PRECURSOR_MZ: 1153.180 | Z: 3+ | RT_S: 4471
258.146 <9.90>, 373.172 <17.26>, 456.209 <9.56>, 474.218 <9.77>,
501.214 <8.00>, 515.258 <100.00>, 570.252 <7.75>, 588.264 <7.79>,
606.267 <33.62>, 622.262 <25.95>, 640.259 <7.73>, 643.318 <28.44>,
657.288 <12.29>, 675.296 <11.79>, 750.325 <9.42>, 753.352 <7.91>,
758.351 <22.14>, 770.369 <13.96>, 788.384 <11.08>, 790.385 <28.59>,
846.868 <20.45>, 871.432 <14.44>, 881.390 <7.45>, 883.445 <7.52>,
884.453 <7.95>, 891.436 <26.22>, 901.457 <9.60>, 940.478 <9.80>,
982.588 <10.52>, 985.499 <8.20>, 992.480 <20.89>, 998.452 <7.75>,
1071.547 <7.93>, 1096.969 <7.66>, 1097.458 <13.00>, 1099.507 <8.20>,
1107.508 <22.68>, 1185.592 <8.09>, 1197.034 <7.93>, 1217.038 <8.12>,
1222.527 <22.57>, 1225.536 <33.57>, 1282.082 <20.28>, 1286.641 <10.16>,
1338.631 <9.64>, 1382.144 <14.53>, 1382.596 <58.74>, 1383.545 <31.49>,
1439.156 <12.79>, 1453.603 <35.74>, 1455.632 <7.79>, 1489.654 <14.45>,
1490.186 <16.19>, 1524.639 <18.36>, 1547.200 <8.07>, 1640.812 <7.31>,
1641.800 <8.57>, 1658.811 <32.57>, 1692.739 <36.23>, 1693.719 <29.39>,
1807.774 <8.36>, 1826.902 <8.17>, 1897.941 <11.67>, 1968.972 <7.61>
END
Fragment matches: 622.26 (y5), 750.33 (y6 +Q), 998.45 (y8 +TF), 258.15 (b3 +SGL), 373.17 (b4 +D), 474.22 (b5 +T), 588.26 (b6 +N), 675.30 (b7 +S), 788.38 (b8 +L), 901.46 (b9 +L), 1658.81 (b16), 1826.90 (b18 +PA), 1897.94 (b19 +A), 1968.97 (b20 +A), 456.21 (b5-H2O), 570.25 (b6-H2O), 657.29 (b7-H2O), 770.37 (b8-H2O), 883.45 (b9-H2O), 884.45 (b9-NH3), 940.48 (b10-H2O), 1640.81 (b16-H2O), 1641.80 (b16-NH3), 501.21 (int HTFD)
Possible sequences:
#1 SGLDTNSLLGSIHTFDPAAAC[Carbamidomethyl]DDTTFQP[Oxidation]C[Carbamidomethyl]SSR, less likely, 35%
Precursor neutral mass: 3456.518 Da

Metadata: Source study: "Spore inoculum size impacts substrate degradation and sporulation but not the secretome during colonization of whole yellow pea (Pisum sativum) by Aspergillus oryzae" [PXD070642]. The study's record names Lathyrus oleraceus and Aspergillus oryzae RIB40. The sample: material: aqueous extract of colonized pea; time: 7 days; medium: whole yellow pea (solid-state fermentation). The proteins underwent trypsin digestion. MS used: Orbitrap Exploris 480.